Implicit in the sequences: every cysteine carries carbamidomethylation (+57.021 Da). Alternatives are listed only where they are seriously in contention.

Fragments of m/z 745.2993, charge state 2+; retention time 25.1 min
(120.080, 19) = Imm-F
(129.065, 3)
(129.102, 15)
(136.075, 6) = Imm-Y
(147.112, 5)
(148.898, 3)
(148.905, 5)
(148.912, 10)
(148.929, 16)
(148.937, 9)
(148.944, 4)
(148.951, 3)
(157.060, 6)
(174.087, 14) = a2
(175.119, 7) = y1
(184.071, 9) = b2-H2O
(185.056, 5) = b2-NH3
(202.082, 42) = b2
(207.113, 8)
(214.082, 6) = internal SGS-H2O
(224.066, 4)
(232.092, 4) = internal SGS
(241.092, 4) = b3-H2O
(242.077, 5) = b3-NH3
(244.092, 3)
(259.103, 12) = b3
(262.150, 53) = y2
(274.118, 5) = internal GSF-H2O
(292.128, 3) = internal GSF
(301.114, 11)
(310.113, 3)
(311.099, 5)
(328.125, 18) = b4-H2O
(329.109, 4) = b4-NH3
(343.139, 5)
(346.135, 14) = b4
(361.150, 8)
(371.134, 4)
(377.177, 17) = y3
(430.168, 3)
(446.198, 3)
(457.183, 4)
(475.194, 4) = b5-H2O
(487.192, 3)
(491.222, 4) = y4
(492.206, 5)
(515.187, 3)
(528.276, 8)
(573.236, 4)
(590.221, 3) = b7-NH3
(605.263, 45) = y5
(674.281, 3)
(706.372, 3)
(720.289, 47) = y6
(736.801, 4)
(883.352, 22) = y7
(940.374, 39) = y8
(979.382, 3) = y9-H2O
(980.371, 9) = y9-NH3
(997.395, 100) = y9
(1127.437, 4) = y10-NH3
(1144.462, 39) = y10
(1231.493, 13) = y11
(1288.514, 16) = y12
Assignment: NSGSFGGYN[Deamidated]NNDSR - secure
Formula: C59H84N20O26
Calculated monoisotopic mass: 1488.5866 Da
Cleavages seen: 12 of 13
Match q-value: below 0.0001
Measured neutral mass: 1488.584 Da
Order taken from the database: N1-S2

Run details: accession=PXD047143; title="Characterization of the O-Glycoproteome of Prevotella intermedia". Source species: Prevotella intermedia ATCC 25611 = DSM 20706. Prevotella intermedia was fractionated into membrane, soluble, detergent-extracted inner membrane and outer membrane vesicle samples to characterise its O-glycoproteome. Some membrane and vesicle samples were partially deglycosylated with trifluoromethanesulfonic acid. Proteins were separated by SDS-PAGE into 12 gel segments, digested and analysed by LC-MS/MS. Recorded for this sample: strain: ATCC 25611. Proteolysis: trypsin. Spectra were acquired on Orbitrap Fusion Lumos.